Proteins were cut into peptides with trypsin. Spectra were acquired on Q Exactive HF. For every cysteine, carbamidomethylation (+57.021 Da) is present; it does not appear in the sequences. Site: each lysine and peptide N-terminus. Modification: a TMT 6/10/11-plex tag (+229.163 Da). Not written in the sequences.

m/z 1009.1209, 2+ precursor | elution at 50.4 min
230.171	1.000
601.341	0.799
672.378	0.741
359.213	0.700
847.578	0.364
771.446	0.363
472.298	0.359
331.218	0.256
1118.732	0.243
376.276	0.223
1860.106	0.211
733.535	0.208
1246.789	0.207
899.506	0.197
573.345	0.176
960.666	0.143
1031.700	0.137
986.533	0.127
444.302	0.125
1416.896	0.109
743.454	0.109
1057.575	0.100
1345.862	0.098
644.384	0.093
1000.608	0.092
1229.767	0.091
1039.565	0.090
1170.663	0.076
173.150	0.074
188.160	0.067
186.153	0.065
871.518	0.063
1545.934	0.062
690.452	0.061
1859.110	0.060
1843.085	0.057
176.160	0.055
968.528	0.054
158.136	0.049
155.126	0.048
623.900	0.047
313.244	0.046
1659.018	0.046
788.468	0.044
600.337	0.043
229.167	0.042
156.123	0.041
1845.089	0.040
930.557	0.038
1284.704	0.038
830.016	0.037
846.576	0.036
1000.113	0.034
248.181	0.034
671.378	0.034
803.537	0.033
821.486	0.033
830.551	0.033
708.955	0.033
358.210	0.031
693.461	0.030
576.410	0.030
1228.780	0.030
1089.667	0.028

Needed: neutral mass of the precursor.
The expression (m/z − 1.00728) × 2 evaluates to 2016.227 Da.

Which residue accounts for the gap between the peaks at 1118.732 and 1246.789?
Spacing 128.057 -> glutamine (Q), residue mass 128.059.

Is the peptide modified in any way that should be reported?
No modification to report.

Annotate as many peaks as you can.
m/z 230.17: intact tag
m/z 601.34: b3
m/z 672.38: b4
m/z 359.21: b1
m/z 847.58: y3
m/z 771.45: b5
m/z 472.30: b2
m/z 331.22: a1
m/z 1118.73: y6
m/z 376.28: y1
m/z 733.54: y2
m/z 1246.79: y7
m/z 899.51: b6
m/z 573.35: a3
m/z 960.67: y4
m/z 1031.70: y5
m/z 986.53: b7
m/z 444.30: a2
m/z 1416.90: y9
m/z 743.45: a5
m/z 1057.58: b8
m/z 1345.86: y8
m/z 644.38: a4
m/z 1000.61: parent-NH3++
m/z 1229.77: y7-NH3
m/z 1039.57: b8-H2O
m/z 1170.66: b9
m/z 1545.93: y10
m/z 968.53: b7-H2O
m/z 623.90: y7++
m/z 1659.02: y11
m/z 1284.70: b10
m/z 830.02: y11++
m/z 1000.11: parent-H2O++
m/z 821.49: b11++
m/z 830.55: y3-NH3
m/z 708.96: y9++
m/z 1228.78: y7-H2O

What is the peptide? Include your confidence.
ELEAVQSAINKK (almost certain)

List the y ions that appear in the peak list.
y1, y2, y3, y4, y5, y6, y7, y8, y9, y10 and y11.

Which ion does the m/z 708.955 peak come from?
m/z: 708.955 | Ion: y9++ | Description: the last 9 residues (AVQSAINKK), charge 2+